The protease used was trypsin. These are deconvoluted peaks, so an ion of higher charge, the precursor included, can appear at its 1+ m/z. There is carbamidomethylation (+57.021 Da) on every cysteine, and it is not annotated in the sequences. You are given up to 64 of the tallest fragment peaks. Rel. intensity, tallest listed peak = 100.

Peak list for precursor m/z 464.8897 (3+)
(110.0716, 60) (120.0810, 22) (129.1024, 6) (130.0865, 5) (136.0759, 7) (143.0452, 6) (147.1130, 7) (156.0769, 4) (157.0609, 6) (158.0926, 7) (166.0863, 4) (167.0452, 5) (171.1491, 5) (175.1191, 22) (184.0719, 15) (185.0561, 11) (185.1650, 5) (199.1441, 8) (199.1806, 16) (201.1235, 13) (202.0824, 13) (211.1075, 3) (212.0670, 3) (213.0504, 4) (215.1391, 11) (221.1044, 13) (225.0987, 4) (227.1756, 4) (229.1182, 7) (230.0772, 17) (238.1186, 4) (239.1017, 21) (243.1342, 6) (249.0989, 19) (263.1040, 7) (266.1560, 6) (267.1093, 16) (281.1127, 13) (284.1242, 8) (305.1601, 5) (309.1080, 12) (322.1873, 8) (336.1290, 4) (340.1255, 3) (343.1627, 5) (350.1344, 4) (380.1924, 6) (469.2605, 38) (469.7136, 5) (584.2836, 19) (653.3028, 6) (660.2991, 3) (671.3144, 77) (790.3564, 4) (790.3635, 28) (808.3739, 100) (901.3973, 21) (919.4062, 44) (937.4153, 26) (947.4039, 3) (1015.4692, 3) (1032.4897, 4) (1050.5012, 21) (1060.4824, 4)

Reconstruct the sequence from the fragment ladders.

The precursor m/z of 464.8897 at charge 3+ translates to a neutral mass of 1391.647 Da.

The y-ion series, read from the C-terminus, with a start of 19.018 (water plus a proton):
y1 175.1191: +156.1013 = R
y2 322.1873: +147.0682 = F
y3 469.2605: +147.0732 = F
y4 584.2836: +115.0231 = D
y5 671.3144: +87.0308 = S
y6 808.3739: +137.0595 = H
y7 937.4153: +129.0414 = E
y8 1050.5012: +113.0859 = L/I
The gap from the last y ion to the whole peptide (MH+) is 342.15, which corresponds to a stretch that the mass alone does not identify

b-ion ladder, read starting at the N-terminus, from a single proton (1.007):
b2 230.0772: +229.0699 = tentatively D + N, order unknown
b3 343.1627: +113.0855 = L/I

Result: <229.0699>LLEHSDFFR, incomplete where a mass is shown. Leu and Ile weigh the same, so both are written L.

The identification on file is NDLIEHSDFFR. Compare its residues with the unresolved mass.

- ND: calculated 229.070, observed 229.0699
The peptide's calculated mass is 1391.647 Da.

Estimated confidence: secure, 99%
Ions assigned: 110.0716 is imm(H) | 120.0810 is imm(F) | 158.0926 is y1-NH3 | 175.1191 is y1 | 199.1806 is internal-LI-CO | 201.1235 is internal-DL-CO | 202.0824 is a2 | 212.0670 is b2-H2O | 213.0504 is b2-NH3 | 215.1391 is internal-IE-CO | 225.0987 is internal-HS | 227.1756 is internal-LI | 229.1182 is internal-DL | 230.0772 is b2 | 243.1342 is internal-IE | 249.0989 is internal-EH-H2O | 263.1040 is internal-DF | 267.1093 is internal-EH | 305.1601 is y2-NH3 | 322.1873 is y2 | 340.1255 is internal-HSD | 343.1627 is b3 | 350.1344 is internal-SDF | 380.1924 is internal-IEH | 469.2605 is y3 | 584.2836 is y4 | 653.3028 is y5-H2O | 671.3144 is y5 | 790.3635 is y6-H2O | 808.3739 is y6 | 919.4062 is y7-H2O | 937.4153 is y7 | 1032.4897 is y8-H2O | 1050.5012 is y8